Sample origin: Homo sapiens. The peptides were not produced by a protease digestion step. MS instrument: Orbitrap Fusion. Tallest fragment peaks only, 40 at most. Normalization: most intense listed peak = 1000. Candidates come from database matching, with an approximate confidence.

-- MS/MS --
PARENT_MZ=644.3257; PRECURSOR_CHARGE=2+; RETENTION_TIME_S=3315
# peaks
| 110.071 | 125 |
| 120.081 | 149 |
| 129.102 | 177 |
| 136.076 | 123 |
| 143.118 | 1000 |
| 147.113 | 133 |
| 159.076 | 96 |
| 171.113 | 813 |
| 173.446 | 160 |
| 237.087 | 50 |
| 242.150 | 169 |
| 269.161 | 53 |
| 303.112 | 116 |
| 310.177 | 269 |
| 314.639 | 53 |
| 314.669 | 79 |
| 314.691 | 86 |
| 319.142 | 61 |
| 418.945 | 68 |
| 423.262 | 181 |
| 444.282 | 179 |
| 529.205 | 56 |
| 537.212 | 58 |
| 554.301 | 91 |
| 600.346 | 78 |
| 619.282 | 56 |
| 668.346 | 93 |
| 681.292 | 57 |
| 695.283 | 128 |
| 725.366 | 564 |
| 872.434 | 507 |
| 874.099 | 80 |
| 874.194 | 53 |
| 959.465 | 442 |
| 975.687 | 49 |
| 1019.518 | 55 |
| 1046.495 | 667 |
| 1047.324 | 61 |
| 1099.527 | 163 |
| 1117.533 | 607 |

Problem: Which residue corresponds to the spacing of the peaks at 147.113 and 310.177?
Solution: That is a gap of 163.064, so it matches tyrosine (Y) (residue mass 163.063).

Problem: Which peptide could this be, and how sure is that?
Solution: AVASSFGNMIYK (prob. 99%)

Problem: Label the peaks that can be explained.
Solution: 143.12 -> a2, 171.11 -> b2, 1046.50 -> y9, 1117.53 -> y10, 725.37 -> y6, 872.43 -> y7, 959.47 -> y8, 310.18 -> y2, 423.26 -> y3, 129.10 -> y1-H2O, 242.15 -> b3, 1099.53 -> y10-H2O, 120.08 -> immonium F, 147.11 -> y1, 136.08 -> immonium Y, 303.11 -> int GNM, 159.08 -> int AS, 668.35 -> y5, 554.30 -> y4, 319.14 -> int FGN

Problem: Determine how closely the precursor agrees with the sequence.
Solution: Theoretical m/z 644.3237; mass error +3.1 ppm.

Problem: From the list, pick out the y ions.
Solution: y1, y2, y3, y4, y5, y6, y7, y8, y9 and y10.

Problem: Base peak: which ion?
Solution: m/z 143.118 is labelled a2, which refers to the first 2 residues (AV), charge 1+, minus CO.